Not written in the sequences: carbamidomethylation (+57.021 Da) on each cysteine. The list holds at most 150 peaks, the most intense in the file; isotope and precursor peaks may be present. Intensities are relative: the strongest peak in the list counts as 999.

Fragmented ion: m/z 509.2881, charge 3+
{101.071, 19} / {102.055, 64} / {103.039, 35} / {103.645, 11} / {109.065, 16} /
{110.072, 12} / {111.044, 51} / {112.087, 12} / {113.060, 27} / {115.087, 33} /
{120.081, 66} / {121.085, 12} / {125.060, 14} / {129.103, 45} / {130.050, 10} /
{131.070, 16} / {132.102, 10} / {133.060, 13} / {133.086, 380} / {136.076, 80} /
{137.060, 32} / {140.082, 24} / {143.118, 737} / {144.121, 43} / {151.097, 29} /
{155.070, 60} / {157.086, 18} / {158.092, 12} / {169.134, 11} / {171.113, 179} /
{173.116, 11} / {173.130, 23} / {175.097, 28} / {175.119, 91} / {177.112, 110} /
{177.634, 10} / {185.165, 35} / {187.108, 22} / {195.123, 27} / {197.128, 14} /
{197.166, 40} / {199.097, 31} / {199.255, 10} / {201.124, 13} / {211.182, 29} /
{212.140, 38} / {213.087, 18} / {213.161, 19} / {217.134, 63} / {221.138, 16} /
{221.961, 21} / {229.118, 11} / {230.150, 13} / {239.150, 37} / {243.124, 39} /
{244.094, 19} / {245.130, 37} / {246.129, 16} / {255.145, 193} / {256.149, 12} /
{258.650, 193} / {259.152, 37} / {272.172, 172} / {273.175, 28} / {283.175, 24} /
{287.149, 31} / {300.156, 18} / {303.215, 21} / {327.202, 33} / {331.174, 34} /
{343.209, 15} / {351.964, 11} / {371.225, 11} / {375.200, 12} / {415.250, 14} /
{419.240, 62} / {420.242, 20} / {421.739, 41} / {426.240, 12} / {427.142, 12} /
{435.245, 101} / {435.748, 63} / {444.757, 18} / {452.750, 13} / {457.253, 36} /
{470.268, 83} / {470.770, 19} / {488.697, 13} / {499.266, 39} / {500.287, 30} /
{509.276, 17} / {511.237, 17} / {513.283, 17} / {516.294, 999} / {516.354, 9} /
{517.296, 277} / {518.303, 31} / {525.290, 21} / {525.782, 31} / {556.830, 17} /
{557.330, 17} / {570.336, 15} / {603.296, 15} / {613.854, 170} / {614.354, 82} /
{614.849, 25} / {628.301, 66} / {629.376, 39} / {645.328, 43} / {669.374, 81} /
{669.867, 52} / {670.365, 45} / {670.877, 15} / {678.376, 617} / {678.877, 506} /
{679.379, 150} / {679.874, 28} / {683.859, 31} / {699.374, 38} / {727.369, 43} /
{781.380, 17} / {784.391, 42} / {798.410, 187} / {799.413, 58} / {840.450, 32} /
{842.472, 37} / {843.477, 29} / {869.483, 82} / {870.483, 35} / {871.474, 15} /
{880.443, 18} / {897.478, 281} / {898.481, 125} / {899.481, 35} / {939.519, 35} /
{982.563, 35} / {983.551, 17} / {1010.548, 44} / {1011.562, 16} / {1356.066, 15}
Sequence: GIENIRDVIPFPR
Confidence: high
Other possibilities: none found
PTMs: none
Mass error: +0.8 ppm
Share of listed intensity explained: 68%
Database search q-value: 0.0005
Peak identities: imm(E) (102.055), imm(R-NH3) (112.087), imm(F) (120.081), imm(F) isotope (121.085), a2 (143.118), a2 isotope (144.121), y1-NH3 (158.092), b2 (171.113), y1 (175.119), int. VI-CO (185.165), int. VI (213.161), int. PF-CO (217.134), int. EN (244.094), int. PF (245.130), y2-NH3 (255.145), y2-NH3 isotope (256.149), y4^2+ (258.650), y4^2+ isotope (259.152), y2 (272.172), y2 isotope (273.175), b3 (300.156), y3 (419.240), y3 isotope (420.242), y4-NH3 (499.266), y8^2+ (500.287), y4 (516.294), y4 isotope (517.296), y4 2nd isotope (518.303), y9^2+ (556.830), y9^2+ isotope (557.330), y10^2+ (613.854), y10^2+ isotope (614.354), y5 (629.376), y11-H2O^2+ (669.374), y11-NH3^2+ (669.867), y11-NH3^2+ isotope (670.365), y11^2+ (678.376), y11^2+ isotope (678.877), y11^2+ 2nd isotope (679.379), y11^2+ 3rd isotope (679.874), b7-NH3 (781.380), b7 (798.410), b7 isotope (799.413), a8 (869.483), a8 isotope (870.483), b8-NH3 (880.443), b8 (897.478), b8 isotope (898.481), b8 2nd isotope (899.481)

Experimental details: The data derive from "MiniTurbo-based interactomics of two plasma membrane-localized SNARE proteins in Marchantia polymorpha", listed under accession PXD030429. Organism of origin: Marchantia polymorpha. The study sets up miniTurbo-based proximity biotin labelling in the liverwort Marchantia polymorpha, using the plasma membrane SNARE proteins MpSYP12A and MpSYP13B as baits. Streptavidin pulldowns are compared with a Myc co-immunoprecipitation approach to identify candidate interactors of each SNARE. Streptavidin or Myc-Trap pulldown, on-bead trypsin digestion, stage-tip desalting; nanoLC C18 (EASY-nLC) coupled to Q Exactive (Plus), DDA Top10/Top15 HCD. Proteins were digested with trypsin. Precursors were fragmented using HCD; instrument: Q Exactive.